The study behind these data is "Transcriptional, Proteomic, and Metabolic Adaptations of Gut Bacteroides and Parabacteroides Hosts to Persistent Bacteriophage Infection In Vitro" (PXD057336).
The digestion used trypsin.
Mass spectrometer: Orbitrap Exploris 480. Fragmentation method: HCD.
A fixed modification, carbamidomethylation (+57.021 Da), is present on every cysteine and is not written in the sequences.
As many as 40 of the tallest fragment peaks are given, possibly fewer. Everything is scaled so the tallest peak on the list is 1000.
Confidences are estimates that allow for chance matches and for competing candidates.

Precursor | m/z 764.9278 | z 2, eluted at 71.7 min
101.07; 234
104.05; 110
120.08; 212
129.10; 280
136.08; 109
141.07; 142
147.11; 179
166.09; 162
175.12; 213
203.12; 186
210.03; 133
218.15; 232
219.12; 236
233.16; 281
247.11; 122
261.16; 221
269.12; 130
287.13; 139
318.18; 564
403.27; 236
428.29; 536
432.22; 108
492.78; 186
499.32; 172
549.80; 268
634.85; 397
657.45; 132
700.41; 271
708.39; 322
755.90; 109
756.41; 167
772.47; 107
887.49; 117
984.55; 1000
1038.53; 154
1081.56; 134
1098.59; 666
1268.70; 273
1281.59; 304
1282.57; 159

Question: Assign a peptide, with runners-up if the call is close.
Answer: IFGINPDDKVALAR (99%)

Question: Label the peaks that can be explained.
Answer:
120.08,imm F
175.12,y1+
233.16,a2+
261.16,b2+
318.18,b3+
432.22,int. FGIN
492.78,y9++
549.80,y10++
634.85,y12++
657.45,y6+
708.39,y13++
756.41,parent-NH3++
772.47,y7+
887.49,y8+
984.55,y9+
1098.59,y10+
1268.70,y12+

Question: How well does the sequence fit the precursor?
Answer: The computed m/z is 764.9277; the error is therefore +0.1 ppm.

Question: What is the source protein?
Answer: TldD/PmbA family protein (DWZ32_17205, A0AB37M7E5, Bacteroides intestinalis), residues 121 to 134; the same sequence is also encoded elsewhere (other genes: 3).

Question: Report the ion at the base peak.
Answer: Ion y9+ is the peak at m/z 984.55: the last 9 residues (PDDKVALAR), charge 1+.